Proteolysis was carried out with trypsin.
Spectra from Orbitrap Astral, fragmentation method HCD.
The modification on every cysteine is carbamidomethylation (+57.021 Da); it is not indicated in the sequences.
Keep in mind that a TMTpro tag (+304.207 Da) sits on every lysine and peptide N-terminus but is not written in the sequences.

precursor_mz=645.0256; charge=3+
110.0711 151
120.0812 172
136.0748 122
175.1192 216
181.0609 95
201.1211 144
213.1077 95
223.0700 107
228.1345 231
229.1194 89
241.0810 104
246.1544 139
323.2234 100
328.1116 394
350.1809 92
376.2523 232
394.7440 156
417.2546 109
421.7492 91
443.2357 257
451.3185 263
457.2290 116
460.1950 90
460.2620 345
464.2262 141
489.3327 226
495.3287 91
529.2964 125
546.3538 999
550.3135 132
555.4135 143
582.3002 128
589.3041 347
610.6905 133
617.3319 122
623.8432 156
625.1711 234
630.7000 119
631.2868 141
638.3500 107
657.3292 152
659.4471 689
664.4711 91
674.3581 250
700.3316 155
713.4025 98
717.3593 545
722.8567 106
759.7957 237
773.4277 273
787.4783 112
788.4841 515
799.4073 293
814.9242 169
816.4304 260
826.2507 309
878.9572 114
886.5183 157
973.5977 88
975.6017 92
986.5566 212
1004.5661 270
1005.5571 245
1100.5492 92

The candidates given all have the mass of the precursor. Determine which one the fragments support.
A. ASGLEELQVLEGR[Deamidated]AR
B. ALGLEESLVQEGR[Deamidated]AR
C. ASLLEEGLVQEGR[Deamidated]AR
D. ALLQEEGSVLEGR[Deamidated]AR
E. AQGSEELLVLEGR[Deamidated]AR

B, i.e. ALGLEESLVQEGR[Deamidated]AR.

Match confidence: 90%
Ions assigned: 175.1192 = y1 | 201.1211 = internal SL | 228.1345 = internal VQ | 246.1544 = y2 | 350.1809 = y6-H2O++ | 376.2523 = b1 | 443.2357 = y4-NH3 | 460.2620 = y4 | 489.3327 = b2 | 546.3538 = b3 | 589.3041 = y5 | 659.4471 = b4 | 700.3316 = y6-NH3 | 717.3593 = y6 | 788.4841 = b5 | 799.4073 = y7-NH3 | 816.4304 = y7 | 986.5566 = b7-H2O | 1004.5661 = b7